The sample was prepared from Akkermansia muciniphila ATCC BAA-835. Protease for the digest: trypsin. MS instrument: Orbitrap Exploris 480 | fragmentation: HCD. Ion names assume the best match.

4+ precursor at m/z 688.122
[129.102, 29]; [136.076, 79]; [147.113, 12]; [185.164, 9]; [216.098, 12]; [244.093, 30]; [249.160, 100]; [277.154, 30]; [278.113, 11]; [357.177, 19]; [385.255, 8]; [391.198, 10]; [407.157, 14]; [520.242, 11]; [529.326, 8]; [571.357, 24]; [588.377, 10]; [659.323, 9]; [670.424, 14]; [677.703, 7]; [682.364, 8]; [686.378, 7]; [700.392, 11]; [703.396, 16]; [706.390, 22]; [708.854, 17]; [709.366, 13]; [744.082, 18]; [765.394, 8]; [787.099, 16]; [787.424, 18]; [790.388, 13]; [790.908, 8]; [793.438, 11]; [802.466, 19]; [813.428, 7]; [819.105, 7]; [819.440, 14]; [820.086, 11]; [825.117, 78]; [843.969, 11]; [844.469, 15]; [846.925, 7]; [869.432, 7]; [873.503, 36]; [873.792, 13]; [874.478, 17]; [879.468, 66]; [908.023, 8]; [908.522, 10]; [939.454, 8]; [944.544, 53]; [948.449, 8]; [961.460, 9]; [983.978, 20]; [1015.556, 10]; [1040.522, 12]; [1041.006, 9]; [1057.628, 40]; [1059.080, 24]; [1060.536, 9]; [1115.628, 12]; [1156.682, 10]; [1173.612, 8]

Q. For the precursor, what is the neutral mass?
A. The expression (m/z − 1.00728) × 4 evaluates to 2748.459 Da.

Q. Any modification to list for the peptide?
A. None to report.

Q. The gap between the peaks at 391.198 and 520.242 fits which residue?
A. The gap equals 129.044 and corresponds to glutamate (E), which has a residue mass of 129.043.

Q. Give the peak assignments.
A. {"y1 +K": 147.113, "y5": 588.377, "y6 +D": 703.396, "y7 +V": 802.466, "y8 +A": 873.503, "y9 +A": 944.544, "y10 +I": 1057.628, "y10^2": 529.326, "y11 +V": 1156.682, "y15^2": 793.438, "y16^2 +T": 843.969, "y17^2 +K": 908.023, "y19^2 +SQ": 1015.556, "y20^2 +S": 1059.080, "y20^3": 706.390, "y21^2 +L": 1115.628, "y21^3": 744.082, "y22^3 +E": 787.099, "y23^3 +N": 825.117, "y24^3 +Y": 879.468, "b2 +IY": 277.154, "b3 +N": 391.198, "b4 +E": 520.242, "b15^2": 846.925, "y1-H2O": 129.102, "y6-NH3": 686.378, "a2": 249.160, "int. SQ": 216.098, "int. NE": 244.093, "int. YN": 278.113, "int. NEL": 357.177, "int. YNE": 407.157, "immonium Y": 136.076, "y16^2 isotope": 844.469, "y17^2 isotope": 908.522}

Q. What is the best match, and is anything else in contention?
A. IYNELSSQKTGEDKVIAAVDKALEK
Estimated confidence: 99%

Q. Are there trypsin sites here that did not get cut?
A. The sequence shows 3: after K9, K14 and K21.